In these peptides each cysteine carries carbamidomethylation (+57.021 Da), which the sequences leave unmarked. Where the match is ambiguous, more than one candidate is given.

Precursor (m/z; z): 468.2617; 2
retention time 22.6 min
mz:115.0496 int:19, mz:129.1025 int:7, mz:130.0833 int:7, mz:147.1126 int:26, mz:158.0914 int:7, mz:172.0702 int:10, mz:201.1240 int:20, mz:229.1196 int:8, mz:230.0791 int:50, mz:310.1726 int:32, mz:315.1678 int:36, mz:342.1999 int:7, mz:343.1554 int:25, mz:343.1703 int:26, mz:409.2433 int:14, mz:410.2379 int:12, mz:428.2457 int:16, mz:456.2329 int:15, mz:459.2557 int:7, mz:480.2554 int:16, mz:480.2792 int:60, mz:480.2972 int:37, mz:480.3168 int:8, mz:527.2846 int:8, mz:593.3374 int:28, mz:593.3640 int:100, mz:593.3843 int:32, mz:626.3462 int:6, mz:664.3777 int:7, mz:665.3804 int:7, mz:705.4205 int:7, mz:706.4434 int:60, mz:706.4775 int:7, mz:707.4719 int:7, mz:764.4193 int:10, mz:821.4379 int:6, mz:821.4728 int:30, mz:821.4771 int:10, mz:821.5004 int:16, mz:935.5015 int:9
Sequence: GGDLIAVYK, 99%
PTMs: none; Precursor error: -3.8 ppm; Share of listed intensity explained: 61%; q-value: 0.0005; Precursor neutral mass: 934.509 Da
Marked peaks:
mz:115.0496 int:19 <b2>, mz:129.1025 int:7 <y1-H2O>, mz:130.0833 int:7 <?>, mz:147.1126 int:26 <y1>, mz:158.0914 int:7 <?>, mz:172.0702 int:10 <?>, mz:201.1240 int:20 <int(DL-CO)>, mz:229.1196 int:8 <int(DL)>, mz:230.0791 int:50 <b3>, mz:310.1726 int:32 <y2>, mz:315.1678 int:36 <a4>, mz:342.1999 int:7 <int(DLI)>, mz:343.1554 int:25 <b4>, mz:343.1703 int:26 <?>, mz:409.2433 int:14 <y3>, mz:410.2379 int:12 <?>, mz:428.2457 int:16 <?>, mz:456.2329 int:15 <?>, mz:459.2557 int:7 <precursor-H2O^2>, mz:480.2554 int:16 <?>, mz:480.2792 int:60 <y4>, mz:480.2972 int:37 <?>, mz:480.3168 int:8 <?>, mz:527.2846 int:8 <b6>, mz:593.3374 int:28 <?>, mz:593.3640 int:100 <y5>, mz:593.3843 int:32 <?>, mz:626.3462 int:6 <b7>, mz:664.3777 int:7 <?>, mz:665.3804 int:7 <?>, mz:705.4205 int:7 <?>, mz:706.4434 int:60 <y6>, mz:706.4775 int:7 <?>, mz:707.4719 int:7 <?>, mz:764.4193 int:10 <?>, mz:821.4379 int:6 <?>, mz:821.4728 int:30 <?>, mz:821.4771 int:10 <y7>, mz:821.5004 int:16 <?>, mz:935.5015 int:9 <?>

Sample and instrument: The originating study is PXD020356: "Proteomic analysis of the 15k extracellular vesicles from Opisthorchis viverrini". Taxonomy: Opisthorchis viverrini. Proteins were subjected to digestion with trypsin. Measurements were performed with TripleTOF 6600 as the instrument.